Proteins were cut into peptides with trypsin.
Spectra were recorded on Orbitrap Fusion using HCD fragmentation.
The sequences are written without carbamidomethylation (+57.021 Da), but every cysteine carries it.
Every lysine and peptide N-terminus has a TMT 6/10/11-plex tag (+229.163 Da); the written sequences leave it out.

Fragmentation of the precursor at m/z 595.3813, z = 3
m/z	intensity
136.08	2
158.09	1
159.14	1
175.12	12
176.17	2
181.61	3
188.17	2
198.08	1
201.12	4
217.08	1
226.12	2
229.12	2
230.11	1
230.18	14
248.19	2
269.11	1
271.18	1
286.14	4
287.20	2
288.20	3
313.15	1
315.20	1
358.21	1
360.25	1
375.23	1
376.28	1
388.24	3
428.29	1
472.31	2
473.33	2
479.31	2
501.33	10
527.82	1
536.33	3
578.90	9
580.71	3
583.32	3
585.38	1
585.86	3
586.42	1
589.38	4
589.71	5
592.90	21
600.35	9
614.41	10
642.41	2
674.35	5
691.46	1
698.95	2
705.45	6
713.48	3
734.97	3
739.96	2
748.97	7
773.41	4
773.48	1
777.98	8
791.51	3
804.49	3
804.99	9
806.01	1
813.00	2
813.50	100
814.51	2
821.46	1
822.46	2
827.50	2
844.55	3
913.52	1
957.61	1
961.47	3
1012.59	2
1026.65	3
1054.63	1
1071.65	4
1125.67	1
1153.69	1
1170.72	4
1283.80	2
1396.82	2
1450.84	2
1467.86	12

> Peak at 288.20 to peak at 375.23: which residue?
Delta = 87.03; match: serine (S) (residue mass 87.03).

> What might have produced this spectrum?
GTLIVNKPQSLR
Assignment confidence: 99%

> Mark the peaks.
175.12	y1
288.20	y2
375.23	y3
600.35	y5
957.61	y6
479.31	y6++
1071.65	y7
536.33	y7++
1170.72	y8
585.86	y8++
1283.80	y9
642.41	y9++
698.95	y10++
287.20	b1
388.24	b2
501.33	b3
614.41	b4
713.48	b5
592.90	b7++
705.45	b9++
748.97	b10++
158.09	y1-NH3
271.18	y2-NH3
358.21	y3-NH3
583.32	y5-NH3
1054.63	y7-NH3
527.82	y7-NH3++
1153.69	y8-NH3
739.96	b10-H2O++
360.25	a2
473.33	a3
586.42	a4
589.38	prec-H2O+++
589.71	prec-NH3+++
313.15	PQS internal

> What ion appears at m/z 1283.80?
m/z 1283.80 represents y9, namely the last 9 residues (IVNKPQSLR), charge 1+.

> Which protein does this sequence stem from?
Glutathione synthetase (gshB, P58578), residues 109 to 120.